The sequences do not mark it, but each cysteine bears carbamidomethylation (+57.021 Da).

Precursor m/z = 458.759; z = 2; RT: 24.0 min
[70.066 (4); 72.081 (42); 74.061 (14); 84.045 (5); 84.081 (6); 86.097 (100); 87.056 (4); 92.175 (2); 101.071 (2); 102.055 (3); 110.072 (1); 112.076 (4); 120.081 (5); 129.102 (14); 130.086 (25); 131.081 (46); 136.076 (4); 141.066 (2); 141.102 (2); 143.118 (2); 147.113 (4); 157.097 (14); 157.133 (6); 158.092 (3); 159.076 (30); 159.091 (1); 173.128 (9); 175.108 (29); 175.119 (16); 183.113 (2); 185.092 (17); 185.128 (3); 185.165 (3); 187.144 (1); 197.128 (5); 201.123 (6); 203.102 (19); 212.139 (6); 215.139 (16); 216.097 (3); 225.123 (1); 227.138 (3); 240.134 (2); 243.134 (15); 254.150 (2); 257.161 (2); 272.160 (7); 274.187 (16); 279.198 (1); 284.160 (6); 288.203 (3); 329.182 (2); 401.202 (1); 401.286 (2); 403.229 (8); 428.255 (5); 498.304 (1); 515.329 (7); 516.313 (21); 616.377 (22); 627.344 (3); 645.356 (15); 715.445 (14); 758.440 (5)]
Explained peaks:
175.119: y(1) +R
274.187: y(2) +V
403.229: y(3) +E
516.313: y(4) +I
645.356: y(5) +E
758.440: y(6) +L
159.076: b(2) +SA
272.160: b(3) +L
401.202: b(4) +E
158.092: y(1)-NH3
257.161: y(2)-NH3
498.304: y(4)-H2O
627.344: y(5)-H2O
141.066: b(2)-H2O
254.150: b(3)-H2O
131.081: a(2)
157.133: int(AL-CO)
185.128: int(AL)
215.139: int(LE-CO)
225.123: int(LE-H2O)
243.134: int(LE)
72.081: imm. V
84.045: imm. E-H2O
86.097: imm. L/I
102.055: imm. E
Sequence: SALEIEVR
Chance of being right: 0.99
Calculated monoisotopic mass: 915.5025 Da; Explained intensity: 58%; Cleavages seen: 6 of 7; Protein match: Transcription termination/antitermination protein NusA (nusA, B6ENE1); Position in protein: 39-46; Observed mass: 915.503 Da
Likely co-fragmented peptide: TTVTNLLR (2+, m/z 459.27): b(2) 203.102, y(2) 288.203, y(3) 401.286, y(4) 515.329, y(5) 616.377, y(6) 715.445

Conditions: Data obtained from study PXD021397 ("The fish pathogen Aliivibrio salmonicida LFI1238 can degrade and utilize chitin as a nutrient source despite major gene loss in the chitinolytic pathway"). Sample species: Aliivibrio salmonicida LFI1238. The digest was prepared with trypsin. These are HCD spectra acquired on Q Exactive.